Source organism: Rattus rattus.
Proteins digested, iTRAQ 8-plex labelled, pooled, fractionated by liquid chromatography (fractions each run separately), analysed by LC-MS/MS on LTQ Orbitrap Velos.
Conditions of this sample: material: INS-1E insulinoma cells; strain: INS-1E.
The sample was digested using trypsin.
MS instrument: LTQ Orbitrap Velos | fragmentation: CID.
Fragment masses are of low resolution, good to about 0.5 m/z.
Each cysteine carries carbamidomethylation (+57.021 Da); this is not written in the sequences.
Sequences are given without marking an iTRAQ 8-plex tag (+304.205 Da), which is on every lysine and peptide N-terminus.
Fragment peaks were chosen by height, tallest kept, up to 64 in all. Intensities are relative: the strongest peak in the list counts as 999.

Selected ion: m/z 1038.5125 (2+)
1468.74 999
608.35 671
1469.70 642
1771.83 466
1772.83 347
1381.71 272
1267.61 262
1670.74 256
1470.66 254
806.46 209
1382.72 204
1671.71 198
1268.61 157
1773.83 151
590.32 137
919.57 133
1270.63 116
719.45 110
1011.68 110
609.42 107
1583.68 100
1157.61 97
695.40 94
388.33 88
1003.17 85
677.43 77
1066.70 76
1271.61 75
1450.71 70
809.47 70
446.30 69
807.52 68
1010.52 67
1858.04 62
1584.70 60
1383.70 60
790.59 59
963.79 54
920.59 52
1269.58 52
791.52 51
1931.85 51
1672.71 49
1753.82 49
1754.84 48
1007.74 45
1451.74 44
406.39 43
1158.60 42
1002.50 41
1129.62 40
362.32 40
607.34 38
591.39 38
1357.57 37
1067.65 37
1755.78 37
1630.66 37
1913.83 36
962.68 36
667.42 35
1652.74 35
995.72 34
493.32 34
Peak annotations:
b1: 406.39
y4: 446.30
b2: 493.32
b3-H2O: 590.32
b3-H2O M+1: 591.39
b3: 608.35
b3 M+1: 609.42
a4: 667.42
b4-H2O: 677.43
b4: 695.40
y7: 719.45
y8: 806.46
y8 M+1: 807.52
y9: 919.57
y9 M+1: 920.59
b6: 1010.52
y10: 1066.70
y10 M+1: 1067.65
a7: 1129.62
b7: 1157.61
b7 M+1: 1158.60
y11-NH3: 1267.61
y11-NH3 M+1: 1268.61
b8: 1270.63
b8 M+1: 1271.61
b9: 1357.57
y12: 1381.71
y12 M+1: 1382.72
y13-H2O: 1450.71
y13: 1468.74
y13 M+1: 1469.70
y14: 1583.68
y14 M+1: 1584.70
b12: 1630.66
y15-H2O: 1652.74
y15: 1670.74
y15 M+1: 1671.71
Best match: TSDSPW[Dioxidation]FLSGSETLGR (high, 90%)
Chemical formula: C83[13C]7H138N23[15N]O32 | Share of listed intensity explained: 70% | Bond coverage: 9 of 15